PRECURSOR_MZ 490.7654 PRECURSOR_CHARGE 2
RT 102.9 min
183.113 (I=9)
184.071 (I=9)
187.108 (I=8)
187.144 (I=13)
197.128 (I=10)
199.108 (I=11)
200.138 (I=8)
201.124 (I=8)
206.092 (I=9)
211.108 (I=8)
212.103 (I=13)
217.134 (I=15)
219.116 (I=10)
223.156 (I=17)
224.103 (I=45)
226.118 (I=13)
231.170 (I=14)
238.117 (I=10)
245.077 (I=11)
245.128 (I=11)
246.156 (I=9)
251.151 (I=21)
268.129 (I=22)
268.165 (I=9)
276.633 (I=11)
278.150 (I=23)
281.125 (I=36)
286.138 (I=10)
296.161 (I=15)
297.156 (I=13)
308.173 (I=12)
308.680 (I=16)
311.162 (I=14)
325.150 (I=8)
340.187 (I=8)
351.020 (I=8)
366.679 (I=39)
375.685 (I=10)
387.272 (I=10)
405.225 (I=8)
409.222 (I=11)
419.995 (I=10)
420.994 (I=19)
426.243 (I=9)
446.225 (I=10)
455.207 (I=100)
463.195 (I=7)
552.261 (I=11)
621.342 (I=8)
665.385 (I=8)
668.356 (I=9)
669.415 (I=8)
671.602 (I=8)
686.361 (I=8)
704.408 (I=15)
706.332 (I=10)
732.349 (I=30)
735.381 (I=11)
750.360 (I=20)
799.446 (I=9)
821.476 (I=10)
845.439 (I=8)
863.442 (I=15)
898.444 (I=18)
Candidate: HLGM(ox)PPTLV [very strong, 99%]
Theoretical neutral mass: 979.5161 Da
Precursor mass error: +0.2 ppm
Intensity explained: 39%
Backbone bonds with an ion: 6 of 8
Source protein: Sulfide dehydrogenase, flavoprotein subunit, putative (CT1025, Q8KDM1)
Residues: 393-401
Peptide ends: one end was not made by the enzyme
Ion assignments: 223.16 (a2); 231.17 (y2); 251.15 (b2); 276.63 (b5^2+); 278.15 (int PPT-18); 296.16 (int PPT); 308.17 (b3); 366.68 (b7-18^2+); 375.69 (b7^2+); 455.21 (b4); 552.26 (b5); 686.36 (b7-64); 732.35 (b7-18); 750.36 (b7); 799.45 (b8-64); 845.44 (b8-18); 863.44 (b8)

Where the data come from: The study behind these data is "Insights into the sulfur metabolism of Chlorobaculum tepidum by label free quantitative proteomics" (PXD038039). This one is from Chlorobaculum tepidum TLS. Sample conditions: material: whole cell lysate; time: 40 hours post incubation. Cleaved with trypsin. Fragmentation technique: HCD.